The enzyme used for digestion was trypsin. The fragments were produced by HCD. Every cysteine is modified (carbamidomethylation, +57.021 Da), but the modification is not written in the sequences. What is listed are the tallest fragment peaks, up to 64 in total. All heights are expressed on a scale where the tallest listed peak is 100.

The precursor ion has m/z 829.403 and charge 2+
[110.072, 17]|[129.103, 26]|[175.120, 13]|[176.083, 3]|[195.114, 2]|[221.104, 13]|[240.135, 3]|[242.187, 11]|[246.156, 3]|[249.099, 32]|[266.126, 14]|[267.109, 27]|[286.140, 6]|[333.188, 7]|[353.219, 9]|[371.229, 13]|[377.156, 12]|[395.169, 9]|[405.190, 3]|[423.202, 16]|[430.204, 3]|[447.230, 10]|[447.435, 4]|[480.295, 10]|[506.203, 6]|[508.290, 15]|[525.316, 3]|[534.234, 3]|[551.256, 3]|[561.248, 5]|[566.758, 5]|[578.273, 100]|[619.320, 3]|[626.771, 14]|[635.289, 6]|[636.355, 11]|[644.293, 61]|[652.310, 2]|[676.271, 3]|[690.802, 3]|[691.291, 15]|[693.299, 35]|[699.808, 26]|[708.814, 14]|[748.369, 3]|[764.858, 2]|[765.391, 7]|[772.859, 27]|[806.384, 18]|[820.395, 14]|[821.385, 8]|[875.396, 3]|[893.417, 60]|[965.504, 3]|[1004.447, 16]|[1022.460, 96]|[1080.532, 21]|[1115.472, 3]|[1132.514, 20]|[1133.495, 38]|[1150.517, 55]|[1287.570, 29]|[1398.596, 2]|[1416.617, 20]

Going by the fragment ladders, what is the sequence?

With a charge of 2+, the precursor at m/z 829.403 amounts to 1656.791 Da as a neutral molecule.

Stepping through the y ions from the C-terminus, beginning from water plus a proton (19.018):
y1 175.120: +156.102 = R
y2 246.156: +71.036 = A
y3 333.188: +87.032 = S
y4 447.230: +114.042 = N
y5 578.273: +131.043 = M
y6 693.299: +115.026 = D
y7 806.384: +113.085 = L/I
y8 893.417: +87.033 = S
y9 1022.460: +129.043 = E
y10 1150.517: +128.057 = Q
y11 1287.570: +137.053 = H
y12 1416.617: +129.047 = E
Spacing between the final y ion and MH+: 241.18 = a gap that may be K + L/I (this step gives no order)

Stepping through the b ions from the N-terminus, beginning from a proton (1.007):
b2 242.187: +241.180 = a gap that may be K + L/I (this step gives no order)
b3 371.229: +129.042 = E
b4 508.290: +137.061 = H
b6 765.391: +257.101 = a gap that may be A + W, or C(+57.02) + P, or E + Q (this step gives no order)
b8 965.504: +200.113 = a gap that may be L/I + S, or T + V (this step gives no order)
b9 1080.532: +115.028 = D

Together the steps give <gap 241.180>EHQESLDMNSAR, with each open stretch written as its mass. Mass does not tell L from I, so L stands for either.

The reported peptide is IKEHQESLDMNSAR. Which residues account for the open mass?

Gap 241.180 -> IK (241.179)
Peptide mass: 1656.789 Da (calculated).

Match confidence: confident, 99%
Ions assigned:
110.072	Imm-H
175.120	y1
242.187	b2
246.156	y2
249.099	internal EH-H2O
266.126	internal HQ
267.109	internal EH
333.188	y3
353.219	b3-H2O
371.229	b3
377.156	internal EHQ-H2O
395.169	internal EHQ
430.204	y4-NH3
447.230	y4
480.295	a4
508.290	b4
561.248	y5-NH3
566.758	y10-H2O²⁺
578.273	y5
619.320	b5-NH3
635.289	y11-H2O²⁺
644.293	y11²⁺
676.271	y6-NH3
693.299	y6
699.808	y12-H2O²⁺
708.814	y12²⁺
748.369	b6-NH3
765.391	b6
772.859	y13²⁺
806.384	y7
820.395	precursor-H2O²⁺
893.417	y8
965.504	b8
1004.447	y9-H2O
1022.460	y9
1080.532	b9
1132.514	y10-H2O
1133.495	y10-NH3
1150.517	y10
1287.570	y11
1398.596	y12-H2O
1416.617	y12